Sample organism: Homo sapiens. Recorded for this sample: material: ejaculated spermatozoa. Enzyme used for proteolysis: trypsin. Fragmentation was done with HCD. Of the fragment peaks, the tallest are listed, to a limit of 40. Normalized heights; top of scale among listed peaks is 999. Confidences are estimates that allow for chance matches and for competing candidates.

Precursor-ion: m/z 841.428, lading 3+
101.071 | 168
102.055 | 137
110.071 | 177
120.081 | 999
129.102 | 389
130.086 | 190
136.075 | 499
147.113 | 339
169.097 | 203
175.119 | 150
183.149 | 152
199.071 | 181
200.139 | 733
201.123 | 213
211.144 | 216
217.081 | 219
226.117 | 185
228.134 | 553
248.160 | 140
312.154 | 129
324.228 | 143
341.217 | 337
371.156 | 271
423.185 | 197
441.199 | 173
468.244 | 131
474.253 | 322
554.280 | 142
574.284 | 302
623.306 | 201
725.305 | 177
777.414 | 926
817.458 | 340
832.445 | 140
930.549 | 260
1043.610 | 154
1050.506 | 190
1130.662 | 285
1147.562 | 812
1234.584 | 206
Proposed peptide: DSNSTTPLIFVLSPGTDPAADLYK
P(correct): 60%
Competing matches: another sequence or form, 40%
Explained peaks: [(120.081, "F immonium"), (129.102, "y1-H2O"), (130.086, "y1-NH3"), (136.075, "Y immonium"), (147.113, "y1"), (324.228, "internal PLI"), (371.156, "internal PGTD"), (468.244, "internal PAADL"), (574.284, "y11^2"), (777.414, "y7"), (1050.506, "y10"), (1147.562, "y11"), (1234.584, "y12")]